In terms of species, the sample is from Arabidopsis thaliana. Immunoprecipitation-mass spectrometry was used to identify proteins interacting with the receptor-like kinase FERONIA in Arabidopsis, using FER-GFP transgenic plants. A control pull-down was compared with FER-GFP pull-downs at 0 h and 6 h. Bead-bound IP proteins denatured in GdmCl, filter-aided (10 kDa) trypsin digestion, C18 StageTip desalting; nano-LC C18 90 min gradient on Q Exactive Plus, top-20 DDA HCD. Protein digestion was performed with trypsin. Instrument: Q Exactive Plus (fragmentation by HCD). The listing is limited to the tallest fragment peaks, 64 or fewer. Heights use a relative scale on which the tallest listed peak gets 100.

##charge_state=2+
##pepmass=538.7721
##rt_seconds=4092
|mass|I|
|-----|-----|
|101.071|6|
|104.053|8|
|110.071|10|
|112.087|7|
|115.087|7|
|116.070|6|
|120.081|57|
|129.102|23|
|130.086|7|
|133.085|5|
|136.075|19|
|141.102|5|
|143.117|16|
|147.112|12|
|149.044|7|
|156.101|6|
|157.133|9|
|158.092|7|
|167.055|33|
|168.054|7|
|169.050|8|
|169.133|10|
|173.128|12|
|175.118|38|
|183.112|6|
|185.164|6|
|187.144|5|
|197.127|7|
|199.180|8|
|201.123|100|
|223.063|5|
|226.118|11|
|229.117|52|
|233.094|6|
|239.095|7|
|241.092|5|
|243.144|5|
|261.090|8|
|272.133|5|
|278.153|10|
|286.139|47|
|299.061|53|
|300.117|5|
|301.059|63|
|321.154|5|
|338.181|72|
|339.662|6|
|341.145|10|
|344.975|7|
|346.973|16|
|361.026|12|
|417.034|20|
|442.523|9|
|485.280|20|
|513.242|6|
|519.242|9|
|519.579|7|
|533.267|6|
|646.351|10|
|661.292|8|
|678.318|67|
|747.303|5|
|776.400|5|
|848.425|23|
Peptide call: DIGIPQDYR
P(correct): 75%
Could also be: DLGIPQDYR (20%)
Mass alone cannot separate the I and L versions.
Observed mass: 1075.530 Da
Ions assigned (top candidate): 201.123 [a2], 338.181 [y2], 678.318 [y5], 229.117 [b2], 286.139 [b3], 175.118 [y1], 848.425 [y7], 136.075 [imm Y], 226.118 [int PQ], 341.145 [int PQD], 661.292 [y5-NH3], 158.092 [y1-NH3], 112.087 [imm R-NH3], 101.071 [imm Q], 339.662 [y5++], 321.154 [y2-NH3]